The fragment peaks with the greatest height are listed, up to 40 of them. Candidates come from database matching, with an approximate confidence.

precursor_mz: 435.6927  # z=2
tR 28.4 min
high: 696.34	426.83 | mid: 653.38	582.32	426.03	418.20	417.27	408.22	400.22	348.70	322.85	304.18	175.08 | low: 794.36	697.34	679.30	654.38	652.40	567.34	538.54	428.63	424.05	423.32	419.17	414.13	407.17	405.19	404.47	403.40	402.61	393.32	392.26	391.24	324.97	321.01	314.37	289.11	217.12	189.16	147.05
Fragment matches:
304.18: y2+
582.32: y4+
696.34: y5+
348.70: y5++
392.26: y6++
289.11: b3+
567.34: b5+
417.27: y3-H2O+
147.05: a2+
408.22: a4+
175.08: y1+ or b2+
418.20: b4-H2O+ or y3-NH3+
426.83: parent-H2O++
697.34: y5+ iso1
Possible sequences: {"SSNFMER": "98%"}
Modifications: none
Precursor mass error: +0.8 ppm
Matched intensity: 67%
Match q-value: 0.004
Measured neutral mass: 869.371 Da

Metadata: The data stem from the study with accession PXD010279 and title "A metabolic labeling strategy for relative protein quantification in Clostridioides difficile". Sample organism: Clostridioides difficile 630. The sample: strain: 630Δerm; material: cells; extract: cytosolic protein fraction; medium: brain heart infusion (BHI) complex medium; time: late exponential phase; internal standard: 15N-labelled cells grown on 15N-CDCM. Enzyme used for proteolysis: trypsin. Measured on LTQ Orbitrap Velos (CID). Fragment masses are of low resolution, good to about 0.5 m/z.